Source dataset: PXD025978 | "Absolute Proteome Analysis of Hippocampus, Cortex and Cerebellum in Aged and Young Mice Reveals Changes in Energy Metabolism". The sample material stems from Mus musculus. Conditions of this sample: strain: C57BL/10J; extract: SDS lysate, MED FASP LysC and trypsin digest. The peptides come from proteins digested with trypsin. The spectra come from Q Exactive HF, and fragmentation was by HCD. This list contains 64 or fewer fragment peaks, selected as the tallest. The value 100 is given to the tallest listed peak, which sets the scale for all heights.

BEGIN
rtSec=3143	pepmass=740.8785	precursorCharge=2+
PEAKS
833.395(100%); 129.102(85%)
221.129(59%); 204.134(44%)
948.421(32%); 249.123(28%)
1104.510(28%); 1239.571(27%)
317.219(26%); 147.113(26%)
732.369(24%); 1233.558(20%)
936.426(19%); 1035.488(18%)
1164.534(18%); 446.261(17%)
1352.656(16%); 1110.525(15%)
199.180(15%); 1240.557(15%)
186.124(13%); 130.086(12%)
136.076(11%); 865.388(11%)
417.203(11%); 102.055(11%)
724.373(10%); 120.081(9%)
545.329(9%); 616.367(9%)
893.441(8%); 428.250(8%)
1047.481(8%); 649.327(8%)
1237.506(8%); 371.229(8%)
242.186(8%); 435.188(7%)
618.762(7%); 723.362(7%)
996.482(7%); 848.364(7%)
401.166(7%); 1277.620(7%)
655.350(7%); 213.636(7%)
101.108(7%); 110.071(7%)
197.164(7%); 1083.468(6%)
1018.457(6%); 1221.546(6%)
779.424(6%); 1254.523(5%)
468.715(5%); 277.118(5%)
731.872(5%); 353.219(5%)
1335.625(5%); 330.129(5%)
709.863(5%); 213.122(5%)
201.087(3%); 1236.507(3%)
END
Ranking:
1. KIENCNYAVELGK, 0.50
2. KLENCNYAVELGK, 0.50
These differ only by I and L, which have the same mass.
Observed mass: 1479.742 Da
Ion assignments, assuming the first:
129.10 → y1-H2O
204.13 → y2
1239.57 → y11
317.22 → y3
147.11 → y1
732.37 → prec-NH3^2
936.43 → b8
1035.49 → b9
1164.53 → b10
446.26 → y4
1352.66 → y12
1110.53 → y10
186.12 → y2-H2O
130.09 → y1-NH3
136.08 → Imm-Y
865.39 → b7
102.06 → Imm-E
545.33 → y5
616.37 → y6
428.25 → y4-H2O
371.23 → b3
242.19 → b2
996.48 → y9
848.36 → b7-NH3
1277.62 → b11
101.11 → a1
779.42 → y7
468.72 → b8^2
731.87 → prec-H2O^2
353.22 → b3-H2O
1335.63 → y12-NH3